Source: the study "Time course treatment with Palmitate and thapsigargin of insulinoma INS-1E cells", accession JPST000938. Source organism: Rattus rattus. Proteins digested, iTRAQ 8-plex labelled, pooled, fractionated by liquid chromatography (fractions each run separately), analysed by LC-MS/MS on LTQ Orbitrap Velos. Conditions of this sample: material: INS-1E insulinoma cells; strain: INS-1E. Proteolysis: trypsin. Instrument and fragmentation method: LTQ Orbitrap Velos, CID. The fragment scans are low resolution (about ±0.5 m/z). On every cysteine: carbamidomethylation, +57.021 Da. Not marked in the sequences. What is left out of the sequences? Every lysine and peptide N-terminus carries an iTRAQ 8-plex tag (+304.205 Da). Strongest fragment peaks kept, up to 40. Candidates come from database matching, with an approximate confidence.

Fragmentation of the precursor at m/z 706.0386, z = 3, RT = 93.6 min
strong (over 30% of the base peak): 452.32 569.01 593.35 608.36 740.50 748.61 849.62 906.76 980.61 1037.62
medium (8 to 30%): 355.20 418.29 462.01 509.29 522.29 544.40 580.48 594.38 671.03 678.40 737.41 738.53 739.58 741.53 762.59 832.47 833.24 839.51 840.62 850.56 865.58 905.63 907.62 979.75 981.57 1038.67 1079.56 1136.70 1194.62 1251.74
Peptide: FGVEQDVDMVFASVIR 0.99
Elemental formula: C88[13C]7H150N23[15N]O28S
Monoisotopic mass: 2115.0977 Da
Precursor error: -1.8 ppm
Share of listed intensity explained: 45%
Cleavages seen: 8 of 15
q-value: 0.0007
Protein: Pyruvate kinase (Pkml1, M0RD14)
Protein positions: 224-239
Observed mass: 2115.094 Da
Order not shown by the fragments: M9-R16
Explained peaks: [(452.32, "b(1)"), (462.01, "y(8)²⁺"), (509.29, "b(2)"), (569.01, "y(10)²⁺"), (580.48, "a(3)"), (608.36, "b(3)"), (737.41, "b(4)"), (738.53, "b(4) 13C"), (833.24, "y(15)²⁺"), (865.58, "b(5) or b(13)²⁺"), (980.61, "b(6)"), (981.57, "b(6) 13C"), (1037.62, "y(9)"), (1038.67, "y(9) 13C"), (1079.56, "b(7)"), (1136.70, "y(10)"), (1194.62, "b(8)"), (1251.74, "y(11)")]